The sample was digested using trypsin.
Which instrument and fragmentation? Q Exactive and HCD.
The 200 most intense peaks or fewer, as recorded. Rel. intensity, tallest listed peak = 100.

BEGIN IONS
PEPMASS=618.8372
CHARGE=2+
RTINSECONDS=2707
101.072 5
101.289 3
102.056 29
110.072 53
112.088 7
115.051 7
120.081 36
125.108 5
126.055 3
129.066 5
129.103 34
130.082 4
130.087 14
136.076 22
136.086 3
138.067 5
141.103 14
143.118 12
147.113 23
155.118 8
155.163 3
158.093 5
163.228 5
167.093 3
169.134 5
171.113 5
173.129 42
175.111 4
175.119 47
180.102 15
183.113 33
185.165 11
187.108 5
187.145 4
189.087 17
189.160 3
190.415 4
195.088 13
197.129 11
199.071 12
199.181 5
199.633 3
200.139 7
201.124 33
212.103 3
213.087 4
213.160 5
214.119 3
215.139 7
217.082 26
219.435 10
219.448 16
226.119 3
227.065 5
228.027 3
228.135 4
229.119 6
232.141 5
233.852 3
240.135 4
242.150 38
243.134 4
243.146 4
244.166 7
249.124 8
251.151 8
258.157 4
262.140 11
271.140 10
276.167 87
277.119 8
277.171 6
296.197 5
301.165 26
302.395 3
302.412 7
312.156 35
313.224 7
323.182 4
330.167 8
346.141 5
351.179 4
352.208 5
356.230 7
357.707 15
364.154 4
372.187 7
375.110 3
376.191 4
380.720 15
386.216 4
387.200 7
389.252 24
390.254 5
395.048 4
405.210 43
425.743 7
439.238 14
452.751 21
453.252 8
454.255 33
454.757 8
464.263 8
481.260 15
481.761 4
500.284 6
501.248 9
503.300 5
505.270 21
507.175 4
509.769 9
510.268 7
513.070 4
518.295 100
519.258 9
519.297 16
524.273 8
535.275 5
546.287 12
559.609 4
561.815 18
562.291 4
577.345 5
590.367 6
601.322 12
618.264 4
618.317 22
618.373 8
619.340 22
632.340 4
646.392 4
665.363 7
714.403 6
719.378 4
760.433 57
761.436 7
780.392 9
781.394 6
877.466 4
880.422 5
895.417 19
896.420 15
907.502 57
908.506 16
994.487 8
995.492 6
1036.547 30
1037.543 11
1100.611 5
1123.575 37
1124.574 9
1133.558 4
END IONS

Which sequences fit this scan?
LSEFK(+114.04)LETR, 0.90

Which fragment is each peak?
102.06: imm E | 112.09: imm R-NH3 | 120.08: imm F | 158.09: y1-NH3 | 173.13: a2 | 175.12: y1 | 183.11: b2-H2O | 189.09: internal-SE-CO | 199.07: internal-SE-H2O | 201.12: b2 | 215.14: internal-LE-CO | 217.08: internal-SE | 243.13: internal-LE | 249.12: internal-EF-CO | 258.16: y2-H2O | 276.17: y2 | 277.12: internal-EF | 277.17: y2 iso1 | 312.16: b3-H2O | 330.17: b3 | 346.14: internal-SEF-H2O | 356.23: internal-K(+114.04)L | 364.15: internal-SEF | 380.72: y5++ | 387.20: y3-H2O | 405.21: y3 | 454.26: y6++ | 454.76: y6++ iso1 | 500.28: y4-H2O | 501.25: internal-EFK(+114.04)-H2O | 503.30: internal-FK(+114.04)L | 509.77: y7-H2O++ | 510.27: y7-H2O++ iso1 | 518.30: y4 | 519.26: internal-EFK(+114.04) | 519.30: y4 iso1 | 562.29: y8++ | 632.34: internal-EFK(+114.04)L | 719.38: b5 | 760.43: y5 | 761.44: y5 iso1 | 907.50: y6 | 908.51: y6 iso1 | 1036.55: y7 | 1037.54: y7 iso1 | 1123.58: y8 | 1124.57: y8 iso1

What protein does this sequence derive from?
3'-5' exoribonuclease 1 (ERI1, Q8IV48), residues 88 to 96.

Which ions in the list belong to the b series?
b2, b3 and b5.